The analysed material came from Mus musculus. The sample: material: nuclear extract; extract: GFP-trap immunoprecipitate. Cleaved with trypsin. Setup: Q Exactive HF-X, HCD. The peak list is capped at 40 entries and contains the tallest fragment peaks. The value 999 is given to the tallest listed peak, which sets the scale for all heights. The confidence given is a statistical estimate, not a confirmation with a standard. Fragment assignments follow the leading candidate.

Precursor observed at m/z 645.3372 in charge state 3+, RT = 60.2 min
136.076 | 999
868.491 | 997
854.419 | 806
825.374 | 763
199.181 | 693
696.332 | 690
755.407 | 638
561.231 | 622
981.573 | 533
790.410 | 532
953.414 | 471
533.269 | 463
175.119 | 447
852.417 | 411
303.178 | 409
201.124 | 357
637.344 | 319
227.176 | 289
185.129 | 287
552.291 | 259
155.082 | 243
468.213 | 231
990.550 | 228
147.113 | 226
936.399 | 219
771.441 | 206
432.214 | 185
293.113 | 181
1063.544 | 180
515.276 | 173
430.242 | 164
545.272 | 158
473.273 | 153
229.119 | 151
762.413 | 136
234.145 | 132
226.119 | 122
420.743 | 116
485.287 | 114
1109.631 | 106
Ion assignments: 175.12 y1 +R, 303.18 y2 +Q, 533.27 y4 +TE, 696.33 y5 +Y, 825.37 y6 +E, 854.42 y14^2+, 227.18 b2 +LL, 755.41 b7, 868.49 b8 +L, 981.57 b9 +L, 1109.63 b10 +Q, 936.40 y7-17, 468.21 y7-18^2+, 199.18 a2, 185.13 internal LA, 201.12 internal DL-28, 229.12 internal DL, 293.11 internal EY, 136.08 imm(Y)
Rank 1: LLAARDDLLQEYTEQR
Est. probability: 99%
Modified residues: none | Formula: C83H136N24O29 | Calculated monoisotopic mass: 1932.9905 Da | Measured neutral mass: 1932.990 Da | Residues whose order the peaks leave open: A3-D7, T13-E14